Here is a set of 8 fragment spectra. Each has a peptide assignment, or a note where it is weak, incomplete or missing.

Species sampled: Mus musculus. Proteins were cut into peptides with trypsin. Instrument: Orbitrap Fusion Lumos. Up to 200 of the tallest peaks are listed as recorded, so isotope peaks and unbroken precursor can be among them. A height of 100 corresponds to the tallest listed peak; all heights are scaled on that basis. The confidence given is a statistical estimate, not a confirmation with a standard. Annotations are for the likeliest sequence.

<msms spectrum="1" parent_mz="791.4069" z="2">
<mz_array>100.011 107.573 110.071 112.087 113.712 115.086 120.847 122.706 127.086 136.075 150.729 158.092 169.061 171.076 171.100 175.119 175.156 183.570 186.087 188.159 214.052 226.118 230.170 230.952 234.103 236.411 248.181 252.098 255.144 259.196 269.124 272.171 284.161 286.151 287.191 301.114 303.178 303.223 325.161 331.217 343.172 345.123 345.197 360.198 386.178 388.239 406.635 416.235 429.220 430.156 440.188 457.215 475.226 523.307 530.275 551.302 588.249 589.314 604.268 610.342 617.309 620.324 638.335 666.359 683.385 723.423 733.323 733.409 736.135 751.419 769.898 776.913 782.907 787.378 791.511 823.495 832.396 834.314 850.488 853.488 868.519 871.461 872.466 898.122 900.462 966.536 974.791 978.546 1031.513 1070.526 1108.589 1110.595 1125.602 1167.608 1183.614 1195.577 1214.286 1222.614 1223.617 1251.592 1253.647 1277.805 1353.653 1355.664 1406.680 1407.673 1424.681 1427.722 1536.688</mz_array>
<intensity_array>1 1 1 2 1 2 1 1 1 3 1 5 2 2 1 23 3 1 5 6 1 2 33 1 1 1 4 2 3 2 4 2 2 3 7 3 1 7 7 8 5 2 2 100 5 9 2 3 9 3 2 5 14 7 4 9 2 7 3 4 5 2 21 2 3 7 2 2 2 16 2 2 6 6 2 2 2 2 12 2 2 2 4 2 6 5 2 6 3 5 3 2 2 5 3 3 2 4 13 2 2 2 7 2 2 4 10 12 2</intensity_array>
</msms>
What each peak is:
immonium R-NH3: 112.087
immonium Y: 136.075
y1-NH3: 158.092
y1: 175.119
internal GQ: 186.087
intact tag: 230.170
y2-NH3: 286.151
internal N[Deamidated]GQ: 301.114
y2: 303.178
a1: 303.223
b1: 331.217
y3-NH3: 343.172
y3: 360.198
b2: 388.239
internal QEN[Deamidated]G: 430.156
y4-H2O: 457.215
y4: 475.226
a3: 523.307
b3: 551.302
y5: 604.268
a4: 610.342
b4-H2O: 620.324
b4: 638.335
a5: 723.423
b5-H2O: 733.409
b5: 751.419
b6: 850.488
b7: 978.546
y9: 1031.513
b9: 1222.614
y11: 1251.592
Leading candidate: [TMT6plex]-TGYSLVQEN[Deamidated]GQR - 0.99

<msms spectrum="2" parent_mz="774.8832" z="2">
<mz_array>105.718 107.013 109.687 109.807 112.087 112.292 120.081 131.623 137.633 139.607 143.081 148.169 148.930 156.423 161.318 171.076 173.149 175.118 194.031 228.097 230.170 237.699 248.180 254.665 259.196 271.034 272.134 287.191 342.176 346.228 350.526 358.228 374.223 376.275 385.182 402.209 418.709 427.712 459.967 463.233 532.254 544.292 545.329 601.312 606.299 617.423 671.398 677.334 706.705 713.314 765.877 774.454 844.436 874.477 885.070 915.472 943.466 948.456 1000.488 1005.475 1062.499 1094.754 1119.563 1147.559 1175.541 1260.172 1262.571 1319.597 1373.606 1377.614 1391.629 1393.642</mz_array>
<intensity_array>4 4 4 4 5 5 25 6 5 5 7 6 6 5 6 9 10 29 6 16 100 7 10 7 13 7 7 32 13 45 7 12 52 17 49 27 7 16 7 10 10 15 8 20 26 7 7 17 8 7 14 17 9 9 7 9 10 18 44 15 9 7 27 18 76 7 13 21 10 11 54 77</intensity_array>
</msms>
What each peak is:
immonium R-NH3: 112.087
immonium F: 120.081
internal P[Oxidation]G-CO: 143.081
internal P[Oxidation]G: 171.076
y1: 175.118
internal P[Oxidation]GG: 228.097
intact tag: 230.170
a1: 259.196
y3-NH3: 272.134
b1: 287.191
a2: 346.228
b2: 374.223
y4-NH3: 385.182
y4: 402.209
y5-NH3: 532.254
b4: 544.292
b5: 601.312
y6: 606.299
y7: 677.334
precursor-H2O 2+: 765.877
a9: 915.472
b9: 943.466
y10: 948.456
b10: 1000.488
y11: 1005.475
y12: 1062.499
a11: 1119.563
b11: 1147.559
y13: 1175.541
y14: 1262.571
Leading candidate: [TMT6plex]-GSP[Oxidation]GGP[Oxidation]GTAGFP[Oxidation]GGR - 0.75

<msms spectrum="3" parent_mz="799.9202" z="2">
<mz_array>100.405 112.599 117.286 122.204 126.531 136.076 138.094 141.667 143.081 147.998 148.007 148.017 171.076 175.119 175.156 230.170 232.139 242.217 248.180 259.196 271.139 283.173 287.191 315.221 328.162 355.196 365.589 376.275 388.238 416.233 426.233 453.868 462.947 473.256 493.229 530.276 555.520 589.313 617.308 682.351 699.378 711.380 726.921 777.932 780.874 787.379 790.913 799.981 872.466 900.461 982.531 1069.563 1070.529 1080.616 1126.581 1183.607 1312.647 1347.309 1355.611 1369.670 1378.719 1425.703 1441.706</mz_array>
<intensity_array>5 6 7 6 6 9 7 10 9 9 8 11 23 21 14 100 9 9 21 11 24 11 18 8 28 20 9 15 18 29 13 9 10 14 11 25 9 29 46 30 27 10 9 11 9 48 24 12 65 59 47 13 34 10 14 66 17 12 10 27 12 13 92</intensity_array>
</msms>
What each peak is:
internal P[Oxidation]G-CO: 143.081
internal P[Oxidation]G: 171.076
y1: 175.119
intact tag: 230.170
a1: 259.196
y2-NH3: 271.139
b1: 287.191
y3-NH3: 328.162
internal P[Oxidation]GIA: 355.196
a2: 388.238
b2: 416.233
b3: 473.256
b4: 530.276
a5: 589.313
b5: 617.308
y7-NH3: 682.351
y7: 699.378
b7: 787.379
precursor-H2O 2+: 790.913
a8: 872.466
b8: 900.461
y10: 982.531
y11: 1069.563
b10: 1070.529
y12: 1126.581
b11: 1183.607
y14: 1312.647
Leading candidate: [TMT6plex]-GEGGSP[Oxidation]GLP[Oxidation]GIAGP[Oxidation]R - 0.75

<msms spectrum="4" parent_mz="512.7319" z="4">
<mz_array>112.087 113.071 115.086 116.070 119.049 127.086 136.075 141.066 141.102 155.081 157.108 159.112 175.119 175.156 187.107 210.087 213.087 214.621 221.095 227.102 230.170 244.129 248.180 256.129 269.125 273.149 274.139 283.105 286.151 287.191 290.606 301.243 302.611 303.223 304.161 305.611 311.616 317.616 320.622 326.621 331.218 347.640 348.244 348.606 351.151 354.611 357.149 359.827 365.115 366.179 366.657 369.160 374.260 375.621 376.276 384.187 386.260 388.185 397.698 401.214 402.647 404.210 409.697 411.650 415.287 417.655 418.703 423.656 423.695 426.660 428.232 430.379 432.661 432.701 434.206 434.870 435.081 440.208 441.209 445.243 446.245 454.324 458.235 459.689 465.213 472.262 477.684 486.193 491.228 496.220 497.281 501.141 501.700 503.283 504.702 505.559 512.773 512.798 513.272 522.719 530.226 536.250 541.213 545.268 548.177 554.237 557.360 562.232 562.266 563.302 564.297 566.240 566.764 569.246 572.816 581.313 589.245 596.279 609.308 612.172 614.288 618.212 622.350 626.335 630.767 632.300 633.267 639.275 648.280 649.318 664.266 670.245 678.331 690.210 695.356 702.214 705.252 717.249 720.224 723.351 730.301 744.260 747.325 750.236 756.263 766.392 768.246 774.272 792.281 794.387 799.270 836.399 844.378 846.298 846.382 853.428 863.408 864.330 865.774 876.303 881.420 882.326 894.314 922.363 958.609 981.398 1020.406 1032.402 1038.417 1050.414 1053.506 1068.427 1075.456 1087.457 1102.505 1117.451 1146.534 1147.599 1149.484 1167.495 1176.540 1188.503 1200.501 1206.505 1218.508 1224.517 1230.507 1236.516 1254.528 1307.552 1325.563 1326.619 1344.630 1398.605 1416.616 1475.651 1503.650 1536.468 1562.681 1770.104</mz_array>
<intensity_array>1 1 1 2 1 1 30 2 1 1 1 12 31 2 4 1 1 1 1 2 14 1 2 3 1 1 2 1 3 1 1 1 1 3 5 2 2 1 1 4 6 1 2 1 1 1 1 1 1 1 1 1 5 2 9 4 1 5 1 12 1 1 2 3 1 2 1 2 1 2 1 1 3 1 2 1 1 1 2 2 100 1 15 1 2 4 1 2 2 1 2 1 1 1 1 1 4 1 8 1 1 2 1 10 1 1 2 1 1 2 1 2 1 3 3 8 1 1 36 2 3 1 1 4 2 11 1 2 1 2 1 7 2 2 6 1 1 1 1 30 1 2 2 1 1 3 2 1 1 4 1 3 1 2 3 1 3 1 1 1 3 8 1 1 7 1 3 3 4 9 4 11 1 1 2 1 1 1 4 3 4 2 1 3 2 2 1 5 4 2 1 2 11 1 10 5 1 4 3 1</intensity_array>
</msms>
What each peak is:
immonium R-NH3: 112.087
internal GP-CO: 127.086
immonium Y: 136.075
internal GP: 155.081
y1-H2O: 157.108
internal SV-CO: 159.112
y1: 175.119
internal SV: 187.107
internal PE: 227.102
intact tag: 230.170
internal SVS-H2O: 256.129
internal SVS: 274.139
y2-H2O: 286.151
a1: 303.223
y2: 304.161
b1: 331.218
y3-NH3: 384.187
y3: 401.214
b2-H2O: 428.232
y8-H2O 2+: 432.661
y4-NH3: 441.209
b2: 446.245
y4: 458.235
y5: 545.268
a3: 581.313
b3: 609.308
y6-H2O: 614.288
y6: 632.300
a4: 695.356
b4: 723.351
a5: 766.392
y7-NH3: 768.246
b5: 794.387
a6: 853.428
b6-H2O: 863.408
b6: 881.420
y8: 882.326
y9: 981.398
y10-H2O: 1050.414
y10: 1068.427
y11-H2O: 1149.484
y11: 1167.495
y12-H2O: 1236.516
y12: 1254.528
y13-H2O: 1307.552
y13: 1325.563
b11-H2O: 1398.605
b11: 1416.616
a12: 1475.651
b12: 1503.650
Leading candidate: [TMT6plex]-TDYNASVSVPDSSGPER with a calcium ion in place of two protons (+37.947 Da) (unlocalised) - 0.90

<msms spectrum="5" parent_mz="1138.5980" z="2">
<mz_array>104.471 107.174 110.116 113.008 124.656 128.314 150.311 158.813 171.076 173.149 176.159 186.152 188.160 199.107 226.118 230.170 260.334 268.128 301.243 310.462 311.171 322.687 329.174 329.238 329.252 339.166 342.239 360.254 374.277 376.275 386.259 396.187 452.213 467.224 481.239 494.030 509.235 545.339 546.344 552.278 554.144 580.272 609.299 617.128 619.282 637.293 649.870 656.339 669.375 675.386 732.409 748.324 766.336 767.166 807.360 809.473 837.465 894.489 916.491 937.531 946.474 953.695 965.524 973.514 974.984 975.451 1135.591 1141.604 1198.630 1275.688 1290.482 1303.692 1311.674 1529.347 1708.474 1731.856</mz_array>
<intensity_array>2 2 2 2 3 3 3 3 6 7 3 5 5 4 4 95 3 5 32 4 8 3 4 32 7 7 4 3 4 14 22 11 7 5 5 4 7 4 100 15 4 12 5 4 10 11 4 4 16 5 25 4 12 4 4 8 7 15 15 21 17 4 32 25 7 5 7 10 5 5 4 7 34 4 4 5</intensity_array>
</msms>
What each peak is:
internal GP[Oxidation]: 171.076
internal GPA: 226.118
intact tag: 230.170
internal P[Oxidation]GP: 268.128
a1: 301.243
b1: 329.238
internal P[Oxidation]GPA: 339.166
y1: 376.275
b2: 386.259
internal P[Oxidation]GPAG: 396.187
internal P[Oxidation]P[Oxidation]GPA: 452.213
internal P[Oxidation]GPAGA: 467.224
internal P[Oxidation]P[Oxidation]GPAG: 509.235
y3: 546.344
y12 2+: 656.339
b5: 669.375
y4: 675.386
y5: 732.409
a7: 809.473
b7: 837.465
b8: 894.489
y7: 916.491
a9: 937.531
b9: 965.524
y8: 973.514
b11: 1135.591
y10: 1141.604
y11: 1198.630
a13: 1275.688
b13: 1303.692
y12: 1311.674
Leading candidate: [TMT6plex]-VGP[Oxidation]P[Oxidation]GPAGAP[Oxidation]GPAGP[Oxidation]AGEP[Oxidation]GK[TMT6plex] - 0.70

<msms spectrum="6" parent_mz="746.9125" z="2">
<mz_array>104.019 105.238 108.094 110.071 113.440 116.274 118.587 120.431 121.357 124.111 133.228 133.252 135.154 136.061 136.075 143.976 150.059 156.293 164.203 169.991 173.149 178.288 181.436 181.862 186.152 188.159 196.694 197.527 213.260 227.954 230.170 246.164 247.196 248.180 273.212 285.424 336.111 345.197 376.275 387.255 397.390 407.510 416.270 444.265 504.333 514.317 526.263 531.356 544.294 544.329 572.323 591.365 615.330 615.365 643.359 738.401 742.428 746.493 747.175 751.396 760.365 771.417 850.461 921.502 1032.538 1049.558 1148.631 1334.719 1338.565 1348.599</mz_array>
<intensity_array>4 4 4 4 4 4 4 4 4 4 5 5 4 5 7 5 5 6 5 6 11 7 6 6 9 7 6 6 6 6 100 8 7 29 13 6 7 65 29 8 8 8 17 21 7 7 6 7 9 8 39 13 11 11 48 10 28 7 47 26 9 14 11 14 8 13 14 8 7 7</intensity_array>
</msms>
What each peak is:
intact tag: 230.170
b1: 345.197
y1: 376.275
a2: 416.270
b2: 444.265
y2: 504.333
a3: 544.329
b3: 572.323
y3: 591.365
a4: 615.365
b4: 643.359
precursor-NH3 2+: 738.401
b5: 742.428
y4: 751.396
y5: 850.461
y6: 921.502
y7-NH3: 1032.538
y7: 1049.558
y8: 1148.631
Leading candidate: [TMT6plex]-DVQAVC[Carbamidomethyl]SQK[TMT6plex] - 0.99

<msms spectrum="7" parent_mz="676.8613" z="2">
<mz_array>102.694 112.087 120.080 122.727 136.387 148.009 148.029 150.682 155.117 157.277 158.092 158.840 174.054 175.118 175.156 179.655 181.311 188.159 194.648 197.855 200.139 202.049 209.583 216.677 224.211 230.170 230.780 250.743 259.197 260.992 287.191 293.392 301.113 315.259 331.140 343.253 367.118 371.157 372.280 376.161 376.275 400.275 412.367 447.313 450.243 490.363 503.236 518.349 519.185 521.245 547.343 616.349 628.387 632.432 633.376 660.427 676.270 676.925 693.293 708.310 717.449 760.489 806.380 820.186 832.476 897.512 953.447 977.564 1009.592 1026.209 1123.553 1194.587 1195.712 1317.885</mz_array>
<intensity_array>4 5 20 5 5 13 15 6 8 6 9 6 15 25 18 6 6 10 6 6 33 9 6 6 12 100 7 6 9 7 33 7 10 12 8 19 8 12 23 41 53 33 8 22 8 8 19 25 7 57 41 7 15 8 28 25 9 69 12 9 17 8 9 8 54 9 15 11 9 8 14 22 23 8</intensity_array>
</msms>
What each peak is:
immonium R-NH3: 112.087
immonium F: 120.080
y1-NH3: 158.092
y1: 175.118
intact tag: 230.170
a1: 259.197
b1: 287.191
internal GDQ: 301.113
a2: 372.280
y2-NH3: 376.161
b2: 400.275
y3-H2O: 503.236
internal GDQW[Dioxidation]: 519.185
y3: 521.245
b3: 547.343
a4: 632.432
b4: 660.427
y5: 693.293
b5: 717.449
y6: 806.380
b6: 832.476
y7: 953.447
Leading candidate: [TMT6plex]-GIFLGDQW[Dioxidation]R - 0.90

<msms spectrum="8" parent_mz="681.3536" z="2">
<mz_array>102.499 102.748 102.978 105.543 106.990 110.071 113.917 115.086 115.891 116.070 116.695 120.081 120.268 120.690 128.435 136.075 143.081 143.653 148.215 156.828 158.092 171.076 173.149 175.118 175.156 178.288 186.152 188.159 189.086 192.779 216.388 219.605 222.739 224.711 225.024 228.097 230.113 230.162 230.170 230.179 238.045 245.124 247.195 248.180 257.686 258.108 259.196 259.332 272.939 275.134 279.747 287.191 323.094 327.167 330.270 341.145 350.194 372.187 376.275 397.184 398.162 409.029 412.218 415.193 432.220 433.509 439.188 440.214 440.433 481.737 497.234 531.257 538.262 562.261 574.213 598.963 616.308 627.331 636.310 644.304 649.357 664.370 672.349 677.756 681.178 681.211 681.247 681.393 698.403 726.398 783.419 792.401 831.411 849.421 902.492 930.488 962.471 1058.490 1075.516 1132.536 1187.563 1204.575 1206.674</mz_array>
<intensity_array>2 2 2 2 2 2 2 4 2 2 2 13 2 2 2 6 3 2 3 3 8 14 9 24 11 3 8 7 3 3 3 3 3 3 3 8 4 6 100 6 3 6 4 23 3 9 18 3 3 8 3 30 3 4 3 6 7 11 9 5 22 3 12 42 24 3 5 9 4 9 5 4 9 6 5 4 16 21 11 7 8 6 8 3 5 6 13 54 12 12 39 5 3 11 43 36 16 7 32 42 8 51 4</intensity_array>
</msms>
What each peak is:
immonium F: 120.081
y1-NH3: 158.092
y1: 175.118
internal P[Oxidation]GG: 228.097
intact tag: 230.170
y2-NH3: 245.124
internal P[Oxidation]GS: 258.108
a1: 259.196
b1: 287.191
internal P[Oxidation]GGV: 327.167
internal P[Oxidation]P[Oxidation]GG: 341.145
y4-NH3: 415.193
y4: 432.220
internal P[Oxidation]P[Oxidation]GGV: 440.214
y10 2+: 481.737
internal P[Oxidation]P[Oxidation]GGVG: 497.234
internal P[Oxidation]GGVGF: 531.257
y11 2+: 538.262
y5-NH3: 562.261
b5: 627.331
y6: 636.310
precursor-H2O 2+: 672.349
a6: 698.403
b6: 726.398
b7: 783.419
y8: 792.401
y9-H2O: 831.411
y9: 849.421
a8: 902.492
b8: 930.488
y10: 962.471
y11-NH3: 1058.490
y11: 1075.516
Leading candidate: [TMT6plex]-GP[Oxidation]P[Oxidation]GGVGFP[Oxidation]GSR - 0.75